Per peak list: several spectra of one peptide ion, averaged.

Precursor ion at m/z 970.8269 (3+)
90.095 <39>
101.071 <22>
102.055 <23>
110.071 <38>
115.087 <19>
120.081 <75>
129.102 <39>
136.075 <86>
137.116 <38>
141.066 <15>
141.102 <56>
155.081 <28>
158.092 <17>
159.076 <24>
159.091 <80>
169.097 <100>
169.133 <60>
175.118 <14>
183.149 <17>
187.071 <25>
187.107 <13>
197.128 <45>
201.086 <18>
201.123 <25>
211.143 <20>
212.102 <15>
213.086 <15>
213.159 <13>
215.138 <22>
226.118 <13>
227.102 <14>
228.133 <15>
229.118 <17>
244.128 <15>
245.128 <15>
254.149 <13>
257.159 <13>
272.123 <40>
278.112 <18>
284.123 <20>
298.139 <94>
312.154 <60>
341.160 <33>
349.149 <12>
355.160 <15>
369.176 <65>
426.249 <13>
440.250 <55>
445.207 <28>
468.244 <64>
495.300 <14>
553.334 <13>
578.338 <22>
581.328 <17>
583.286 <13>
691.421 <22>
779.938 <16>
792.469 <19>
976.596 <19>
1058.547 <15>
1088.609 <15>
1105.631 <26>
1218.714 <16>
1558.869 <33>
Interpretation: LKDM[+15.9949]ALED[+45.9877]VLIITGELDENLFLAAR[+45.9877]
Reliability: uncertain, 60%
Annotation:
- 102.06: imm. E
- 120.08: imm. F
- 440.25: b4-CH4SO

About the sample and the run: The sample under study is from Escherichia coli. Fragmentation | HCD.